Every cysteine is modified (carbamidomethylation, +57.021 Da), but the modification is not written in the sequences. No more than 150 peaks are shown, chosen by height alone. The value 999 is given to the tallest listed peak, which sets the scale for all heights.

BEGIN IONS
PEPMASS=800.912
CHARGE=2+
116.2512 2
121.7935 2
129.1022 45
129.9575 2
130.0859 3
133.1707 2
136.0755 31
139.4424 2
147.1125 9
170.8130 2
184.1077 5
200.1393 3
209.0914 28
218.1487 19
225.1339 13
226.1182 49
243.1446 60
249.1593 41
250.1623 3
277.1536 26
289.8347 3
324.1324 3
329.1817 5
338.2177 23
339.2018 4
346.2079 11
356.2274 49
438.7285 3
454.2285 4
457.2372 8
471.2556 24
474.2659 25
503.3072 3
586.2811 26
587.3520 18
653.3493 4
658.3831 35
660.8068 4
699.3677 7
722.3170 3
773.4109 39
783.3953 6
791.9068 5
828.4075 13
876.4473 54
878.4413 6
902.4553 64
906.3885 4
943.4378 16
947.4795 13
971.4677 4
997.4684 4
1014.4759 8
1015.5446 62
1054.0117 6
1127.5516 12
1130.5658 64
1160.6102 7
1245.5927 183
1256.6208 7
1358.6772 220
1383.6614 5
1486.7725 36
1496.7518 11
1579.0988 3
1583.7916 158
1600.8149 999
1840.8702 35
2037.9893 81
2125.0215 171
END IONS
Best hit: NKLN(+0.98)DLEDALQQAK
Assignment confidence: 99%
PTMs: deamidation on N4
Elemental formula: C67H113N19O26
Bond coverage: 13 of 13
From protein: Keratin, type II cytoskeletal 1 (KRT1, P04264)
Neutral mass: 1599.809 Da
Residues whose order the peaks leave open: none
Peak annotations: 1600.8149: parent, 1358.6772: y(12), 1245.5927: y(11), 902.4553: y(8), 1130.5658: y(10), 1015.5446: y(9), 243.1446: b(2), 356.2274: b(3), 226.1182: b(2)-17, 129.1022: y(1)-18, 773.4109: y(7), 1486.7725: y(13), 658.3831: y(6), 586.2811: b(5), 474.2659: y(4), 471.2556: b(4), 338.2177: b(3)-18, 218.1487: y(2), 587.3520: y(5), 943.4378: b(8), 225.1339: b(2)-18, 828.4075: b(7), 1127.5516: b(10), 346.2079: y(3), 147.1125: y(1), 1014.4759: b(9), 457.2372: y(4)-17, 699.3677: b(6), 329.1817: y(3)-17, 791.9068: parent-18^2+, 1383.6614: b(12), 339.2018: b(3)-17, 454.2285: b(4)-17, 130.0859: y(1)-17, 200.1393: y(2)-18

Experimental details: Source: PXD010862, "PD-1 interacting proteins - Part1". The sample is from Mus musculus. Conditions of this sample: material: CD4+ effector T cells; extract: Strep-Tactin affinity purification of PD-1 complexes. Proteins were digested with trypsin. Spectrometer: Orbitrap Fusion Lumos. The peak lists were processed by MaxQuant, which moves fragments of known charge to their 1+ m/z.